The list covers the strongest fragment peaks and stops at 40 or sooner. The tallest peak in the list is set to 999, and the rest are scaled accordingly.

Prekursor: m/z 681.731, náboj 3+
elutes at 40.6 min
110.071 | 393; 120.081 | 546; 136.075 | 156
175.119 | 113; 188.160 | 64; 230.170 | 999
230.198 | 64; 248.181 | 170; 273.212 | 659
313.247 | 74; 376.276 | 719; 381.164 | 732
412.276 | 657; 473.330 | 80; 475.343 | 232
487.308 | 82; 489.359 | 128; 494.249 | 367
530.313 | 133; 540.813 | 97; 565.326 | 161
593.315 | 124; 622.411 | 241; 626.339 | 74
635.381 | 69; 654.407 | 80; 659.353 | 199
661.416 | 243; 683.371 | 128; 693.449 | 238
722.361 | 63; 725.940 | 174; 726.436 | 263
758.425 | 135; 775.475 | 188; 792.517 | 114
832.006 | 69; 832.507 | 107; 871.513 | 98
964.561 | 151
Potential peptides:
1. [TMT6plex]-C[Trioxidation]LVEK[TMT6plex]GDVAFVK[TMT6plex] [90%]
Cleavages seen: 10 of 11; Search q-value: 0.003
What each peak is: cleaved tag = 230.170, b1 = 381.164, y1 = 376.276, immonium F = 120.081, b2 = 494.249, y9++ isotope = 726.436, y8++ = 661.416, y3 = 622.411, y4 = 693.449, y2 = 475.343, internal-EK[TMT6plex]GD = 659.353, y10++ = 775.475, y9++ = 725.940, a3 = 565.326, y7 = 964.561, internal-K[TMT6plex]GD = 530.313, b3 = 593.315, y5 = 792.517, y11++ isotope = 832.507, internal-EK[TMT6plex] = 487.308, b7++ = 626.339, y11++ = 832.006, b4 = 722.361

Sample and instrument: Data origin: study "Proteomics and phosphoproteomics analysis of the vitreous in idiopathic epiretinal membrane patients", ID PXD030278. Source species: Homo sapiens. The digestion used trypsin. Acquired on Orbitrap Exploris 480 with HCD.